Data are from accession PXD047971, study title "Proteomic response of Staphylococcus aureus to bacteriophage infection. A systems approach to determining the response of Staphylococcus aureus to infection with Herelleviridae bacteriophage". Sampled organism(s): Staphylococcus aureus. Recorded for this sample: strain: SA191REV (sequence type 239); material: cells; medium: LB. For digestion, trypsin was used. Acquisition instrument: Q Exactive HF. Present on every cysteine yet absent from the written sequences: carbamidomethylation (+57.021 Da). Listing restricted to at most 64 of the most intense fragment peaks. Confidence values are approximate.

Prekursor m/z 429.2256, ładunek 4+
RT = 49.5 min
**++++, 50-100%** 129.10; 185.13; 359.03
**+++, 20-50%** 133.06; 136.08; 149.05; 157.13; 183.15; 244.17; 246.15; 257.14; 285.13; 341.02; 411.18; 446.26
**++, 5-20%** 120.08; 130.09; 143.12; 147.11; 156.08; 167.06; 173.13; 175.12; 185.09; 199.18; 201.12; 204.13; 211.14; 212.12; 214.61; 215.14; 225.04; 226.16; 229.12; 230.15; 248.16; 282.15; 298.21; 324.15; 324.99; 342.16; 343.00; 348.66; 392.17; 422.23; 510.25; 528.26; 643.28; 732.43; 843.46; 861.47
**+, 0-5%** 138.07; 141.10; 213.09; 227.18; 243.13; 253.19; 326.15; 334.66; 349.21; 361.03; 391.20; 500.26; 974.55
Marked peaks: 147.11 y1 | 248.16 y2 | 349.21 y3 | 446.26 y4 | 732.43 y7 | 861.47 y8 | 974.55 y9 | 285.13 b2 | 342.16 b3 | 528.26 b5 | 643.28 b6 | 129.10 y1-18 | 130.09 y1-17 | 230.15 y2-18 | 843.46 y8-18 | 422.23 y8-18^2 | 324.15 b3-18 | 411.18 b4-18 | 510.25 b5-18 | 257.14 a2 | 120.08 immonium F
Peptide: HFGSVDPIEGTKPTTK - 0.99
Modified residues: none | Calculated mass: 1712.8733 Da | Error: -0.0 ppm | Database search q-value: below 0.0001 | Residues the ladder does not order: H1-F2, S4-V5, G10-K12